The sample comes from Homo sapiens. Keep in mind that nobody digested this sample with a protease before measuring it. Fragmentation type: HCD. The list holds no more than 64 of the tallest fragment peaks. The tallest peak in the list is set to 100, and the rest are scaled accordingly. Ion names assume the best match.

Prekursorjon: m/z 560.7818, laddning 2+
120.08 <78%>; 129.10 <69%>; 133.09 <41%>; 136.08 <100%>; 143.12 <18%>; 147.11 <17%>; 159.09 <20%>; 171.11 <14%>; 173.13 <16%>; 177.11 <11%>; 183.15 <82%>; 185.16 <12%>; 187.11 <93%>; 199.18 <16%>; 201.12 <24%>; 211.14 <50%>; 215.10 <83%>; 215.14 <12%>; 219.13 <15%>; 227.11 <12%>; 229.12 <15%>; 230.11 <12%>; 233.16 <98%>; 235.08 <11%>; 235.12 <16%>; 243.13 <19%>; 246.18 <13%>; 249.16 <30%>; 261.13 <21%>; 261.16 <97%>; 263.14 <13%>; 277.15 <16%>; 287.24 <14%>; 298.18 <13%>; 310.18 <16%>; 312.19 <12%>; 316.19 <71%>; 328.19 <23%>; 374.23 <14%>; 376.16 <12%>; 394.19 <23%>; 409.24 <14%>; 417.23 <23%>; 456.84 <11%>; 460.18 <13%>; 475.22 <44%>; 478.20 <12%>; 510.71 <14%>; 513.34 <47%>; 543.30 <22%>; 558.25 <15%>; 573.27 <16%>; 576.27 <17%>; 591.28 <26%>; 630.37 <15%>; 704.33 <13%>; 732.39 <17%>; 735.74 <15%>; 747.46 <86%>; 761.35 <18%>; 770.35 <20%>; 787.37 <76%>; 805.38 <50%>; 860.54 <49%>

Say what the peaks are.
787.37 b7-H2O
316.19 y3
805.38 b7
475.22 b4
201.12 a2
417.23 y4
328.19 b3
576.27 b5
310.18 b3-H2O
229.12 b2
558.25 b5-H2O
219.13 y2
704.33 b6
298.18 y3-H2O
478.20 internal M[Oxidation]TQT

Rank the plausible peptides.
DIVM[Oxidation]TQTPLS (firm, 99%)

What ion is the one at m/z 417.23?
m/z 417.23 corresponds to y4, i.e. the last 4 residues (TPLS), charge 1+.